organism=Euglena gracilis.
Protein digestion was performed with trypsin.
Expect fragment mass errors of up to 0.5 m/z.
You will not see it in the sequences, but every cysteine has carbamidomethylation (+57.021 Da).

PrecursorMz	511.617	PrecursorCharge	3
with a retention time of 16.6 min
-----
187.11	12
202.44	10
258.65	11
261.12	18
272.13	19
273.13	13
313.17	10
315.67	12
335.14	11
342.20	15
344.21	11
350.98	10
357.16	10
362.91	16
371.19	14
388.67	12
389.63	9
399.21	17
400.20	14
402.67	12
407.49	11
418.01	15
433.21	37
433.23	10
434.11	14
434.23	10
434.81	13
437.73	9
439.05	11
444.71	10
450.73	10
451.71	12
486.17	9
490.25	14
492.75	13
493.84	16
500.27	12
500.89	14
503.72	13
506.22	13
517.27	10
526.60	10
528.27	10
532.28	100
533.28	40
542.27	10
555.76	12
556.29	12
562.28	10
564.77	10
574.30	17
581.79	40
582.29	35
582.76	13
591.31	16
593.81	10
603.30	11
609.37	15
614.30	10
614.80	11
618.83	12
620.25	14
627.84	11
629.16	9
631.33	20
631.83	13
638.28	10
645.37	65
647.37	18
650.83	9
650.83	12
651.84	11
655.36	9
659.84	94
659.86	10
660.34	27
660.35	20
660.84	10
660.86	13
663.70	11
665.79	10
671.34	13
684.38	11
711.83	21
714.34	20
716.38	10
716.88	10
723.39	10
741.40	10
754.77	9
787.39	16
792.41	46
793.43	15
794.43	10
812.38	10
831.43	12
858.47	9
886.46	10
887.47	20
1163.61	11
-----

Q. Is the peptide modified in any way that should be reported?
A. Affirmative: a diglycine remnant of ubiquitin on K5 and oxidation on M7.

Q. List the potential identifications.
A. TLGVK(gg)QM(ox)IVATNK
Conf.: 99%
Could also be: n/a

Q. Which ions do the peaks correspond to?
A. a2 = 187.11; y2 = 261.12; b3 = 272.13; y3-H2O = 344.21; b4 or b6^2 = 371.19; y4 = 433.21; b7^2 = 444.71; y5 = 532.28; y5 M+1 = 533.28; y9^2 = 581.79; y10^2 = 631.33; y6 = 645.37; y11^2 = 659.84; y12^2 = 716.38; b6-H2O = 723.39; b6 = 741.40; y7 = 792.41; y7 M+1 = 793.43

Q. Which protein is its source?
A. Elongation factor 1-alpha (TEF, P14963), residues 142 to 154; number of other genes with the same peptide: 1.

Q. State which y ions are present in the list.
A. y2, y4, y5, y6, y7, y9, y10, y11 and y12.

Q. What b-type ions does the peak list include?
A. b3, b6 and b7.

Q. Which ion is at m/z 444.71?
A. m/z 444.71 is assigned as b7^2, that is, the first 7 residues (TLGVKQM), charge 2+.